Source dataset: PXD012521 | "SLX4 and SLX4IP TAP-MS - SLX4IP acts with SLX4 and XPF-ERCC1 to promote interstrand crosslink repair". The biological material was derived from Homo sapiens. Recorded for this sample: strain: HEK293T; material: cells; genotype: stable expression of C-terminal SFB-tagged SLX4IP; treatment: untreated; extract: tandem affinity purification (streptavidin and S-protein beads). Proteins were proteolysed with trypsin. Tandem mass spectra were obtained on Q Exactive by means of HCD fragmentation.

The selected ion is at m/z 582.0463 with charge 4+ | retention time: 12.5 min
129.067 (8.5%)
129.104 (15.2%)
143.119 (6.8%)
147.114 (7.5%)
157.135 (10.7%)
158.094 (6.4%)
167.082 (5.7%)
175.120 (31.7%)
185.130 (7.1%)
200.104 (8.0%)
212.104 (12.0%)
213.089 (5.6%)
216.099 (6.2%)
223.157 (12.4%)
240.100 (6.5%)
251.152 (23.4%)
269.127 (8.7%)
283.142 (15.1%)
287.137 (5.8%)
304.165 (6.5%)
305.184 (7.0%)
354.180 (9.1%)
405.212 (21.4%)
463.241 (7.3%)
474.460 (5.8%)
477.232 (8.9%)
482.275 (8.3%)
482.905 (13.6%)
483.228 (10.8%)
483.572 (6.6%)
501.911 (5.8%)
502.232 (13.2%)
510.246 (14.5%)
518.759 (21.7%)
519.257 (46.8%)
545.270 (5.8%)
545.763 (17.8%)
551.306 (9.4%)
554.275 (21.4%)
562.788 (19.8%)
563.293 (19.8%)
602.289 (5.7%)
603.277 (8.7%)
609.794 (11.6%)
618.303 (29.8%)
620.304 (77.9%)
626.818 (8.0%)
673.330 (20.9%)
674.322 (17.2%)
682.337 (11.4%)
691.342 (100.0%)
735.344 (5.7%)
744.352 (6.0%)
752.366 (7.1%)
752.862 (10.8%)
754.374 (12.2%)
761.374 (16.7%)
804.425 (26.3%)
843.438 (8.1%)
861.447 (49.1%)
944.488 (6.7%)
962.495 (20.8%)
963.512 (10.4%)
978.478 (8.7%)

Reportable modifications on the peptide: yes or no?
Yes, report oxidation on M3.

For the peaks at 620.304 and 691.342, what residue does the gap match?
That is a gap of 71.038, so it matches alanine (A) (residue mass 71.037).

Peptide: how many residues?
Length: 21 residues.

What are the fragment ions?
int(LA-CO) (157.135) | y1-NH3 (158.094) | y1 (175.120) | int(LA) (185.130) | int(QA) (200.104) | int(NP) (212.104) | int(TN) (216.099) | a2 (223.157) | b2 (251.152) | int(NPG) (269.127) | int(PGQ) (283.142) | y2-NH3 (287.137) | y2 (304.165) | int(PGQA) (354.180) | y3 (405.212) | y4-NH3 (502.232) | b9-NH3++ (510.246) | b9++ (518.759) | y4 (519.257) | b10-H2O++ (545.270) | b10-NH3++ (545.763) | b10++ (554.275) | y5-H2O (602.289) | y5-NH3 (603.277) | b11-NH3++ (609.794) | b11++ (618.303) | y5 (620.304) | y6-H2O (673.330) | y6-NH3 (674.322) | b12++ (682.337) | y6 (691.342) | b14-H2O++ (752.366) | b14-NH3++ (752.862) | b6 (754.374) | b14++ (761.374) | y7 (804.425) | y8-H2O (843.438) | y8 (861.447) | y9-H2O (944.488) | y9 (962.495)

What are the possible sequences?
HLM(+15.99)KNNPGQAQQTGLATNTER (0.99)

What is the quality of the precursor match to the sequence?
The calculated value is m/z 582.0396, and the resulting error is +11.6 ppm.

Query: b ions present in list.
b2, b6, b9, b10, b11, b12 and b14.

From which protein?
Protein SLX4IP (SLX4IP, Q5VYV7), residues 369 to 389.

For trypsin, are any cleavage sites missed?
1 left uncut: after K4.